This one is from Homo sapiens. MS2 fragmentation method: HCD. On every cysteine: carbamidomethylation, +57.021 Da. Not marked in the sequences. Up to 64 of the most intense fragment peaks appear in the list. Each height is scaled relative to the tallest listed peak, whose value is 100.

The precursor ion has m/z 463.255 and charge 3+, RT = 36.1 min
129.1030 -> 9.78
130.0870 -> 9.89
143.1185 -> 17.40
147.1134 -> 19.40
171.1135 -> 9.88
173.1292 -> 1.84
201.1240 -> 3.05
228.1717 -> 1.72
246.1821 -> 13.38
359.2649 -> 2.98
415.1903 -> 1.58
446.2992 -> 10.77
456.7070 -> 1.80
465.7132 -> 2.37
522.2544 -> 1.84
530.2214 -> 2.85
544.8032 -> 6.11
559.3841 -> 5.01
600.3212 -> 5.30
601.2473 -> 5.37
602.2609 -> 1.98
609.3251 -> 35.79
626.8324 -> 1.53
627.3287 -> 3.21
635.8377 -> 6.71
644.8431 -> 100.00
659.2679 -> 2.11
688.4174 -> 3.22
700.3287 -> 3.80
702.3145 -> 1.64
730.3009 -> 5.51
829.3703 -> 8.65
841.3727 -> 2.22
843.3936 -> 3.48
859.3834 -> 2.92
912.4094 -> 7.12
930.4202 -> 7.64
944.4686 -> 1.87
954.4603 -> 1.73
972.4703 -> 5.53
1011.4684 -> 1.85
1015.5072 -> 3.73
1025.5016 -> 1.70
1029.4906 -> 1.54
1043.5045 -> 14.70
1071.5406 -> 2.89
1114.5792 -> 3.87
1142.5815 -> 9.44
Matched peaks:
m/z 644.8431: y(11)^2
m/z 609.3251: y(10)^2
m/z 147.1134: y(1)
m/z 143.1185: a(2)
m/z 246.1821: y(2)
m/z 446.2992: y(4)
m/z 130.0870: y(1)-NH3
m/z 171.1135: b(2)
m/z 129.1030: y(1)-H2O
m/z 1142.5815: b(10)
m/z 829.3703: b(7)
m/z 635.8377: y(11)-H2O^2
m/z 544.8032: y(9)^2
m/z 600.3212: y(10)-H2O^2
m/z 559.3841: y(5)
m/z 1114.5792: a(10)
m/z 700.3287: b(6)
m/z 201.1240: int. LS
m/z 359.2649: y(3)
m/z 530.2214: int. ERED
m/z 173.1292: int. LS-CO
m/z 228.1717: y(2)-H2O
m/z 415.1903: b(7)^2
m/z 1029.4906: b(9)
Peptide call: VAEREDELSLVK
ID confidence: confident, 99%
Mods: none
Chemical formula: C59H102N16O22
Monoisotopic mass: 1386.7355 Da
Explained intensity: 77%
Organism: Homo sapiens
Neutral mass: 1386.743 Da